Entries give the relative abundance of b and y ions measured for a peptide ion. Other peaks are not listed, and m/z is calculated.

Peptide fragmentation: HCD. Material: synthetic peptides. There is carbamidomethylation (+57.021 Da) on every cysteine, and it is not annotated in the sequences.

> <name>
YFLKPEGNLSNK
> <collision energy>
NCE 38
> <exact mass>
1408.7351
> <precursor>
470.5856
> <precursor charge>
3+
Product m/z	Intensity	Ion
147.113	147	y1
261.156	206	y2
311.139	88	b2
348.188	235	y3
429.719	206	y8++
461.272	88	y4
493.767	118	y9++
575.315	29	y5
632.336	294	y6
761.379	177	y7
858.432	1000	y8
986.527	59	y9
END

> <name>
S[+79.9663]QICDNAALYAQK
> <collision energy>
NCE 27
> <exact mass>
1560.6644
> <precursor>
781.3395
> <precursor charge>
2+
Product m/z	Intensity	Ion
147.113	90	y1
275.171	80	y2
296.064	170	b2
346.208	320	y3
409.148	180	b3
509.272	380	y4
577.269	60	y10++
622.356	190	y5
633.811	130	y11++
693.393	230	y6
697.840	20	y12++
764.430	130	y7
869.286	20	b7
878.473	180	y8
993.500	350	y9
1153.531	1000	y10
1266.615	240	y11
END

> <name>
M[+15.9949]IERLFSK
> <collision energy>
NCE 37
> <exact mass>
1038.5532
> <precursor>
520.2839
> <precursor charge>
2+
Product m/z	Intensity	Ion
147.113	560	y1
234.145	690	y2
261.127	80	b2
273.639	130	b4++
325.703	20	y5++
330.181	40	b5++
381.213	160	y3
390.169	50	b3
446.766	150	y7++
494.297	60	y4
546.270	220	b4
650.398	220	y5
659.354	250	b5
779.441	1000	y6
806.423	240	b6
892.525	260	y7
893.455	120	b7
END

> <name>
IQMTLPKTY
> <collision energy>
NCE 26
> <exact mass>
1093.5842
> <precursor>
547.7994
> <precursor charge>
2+
Product m/z	Intensity	Ion
182.081	60	y1
242.150	770	b2
283.129	70	y2
373.190	80	b3
411.224	20	y3
474.238	60	b4
491.257	90	y8++
508.277	590	y4
587.322	50	b5
621.361	120	y5
722.408	270	y6
853.449	1000	y7
913.518	30	b8
981.507	70	y8
END

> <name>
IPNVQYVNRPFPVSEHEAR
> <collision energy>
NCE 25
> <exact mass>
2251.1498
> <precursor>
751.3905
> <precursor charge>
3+
Product m/z	Intensity	Ion
175.119	67	y1
211.144	200	b2
246.156	133	y2
325.187	67	b3
424.255	67	b4
542.799	67	b9++
552.314	133	b5
715.377	133	b6
719.863	133	y12++
769.397	333	y13++
850.929	333	y14++
914.958	1000	y15++
924.453	67	y8
964.492	333	y16++
1004.008	133	b17++
1021.514	666	y17++
1070.040	400	y18++
END

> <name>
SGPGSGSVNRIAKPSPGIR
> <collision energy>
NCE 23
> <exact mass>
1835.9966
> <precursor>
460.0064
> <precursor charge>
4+
Product m/z	Intensity	Ion
145.061	188	b2
313.685	125	y6++
484.620	312	y14+++
513.630	312	y15+++
532.637	875	y16+++
564.988	1000	y17+++
583.995	188	y18+++
626.362	125	y6
END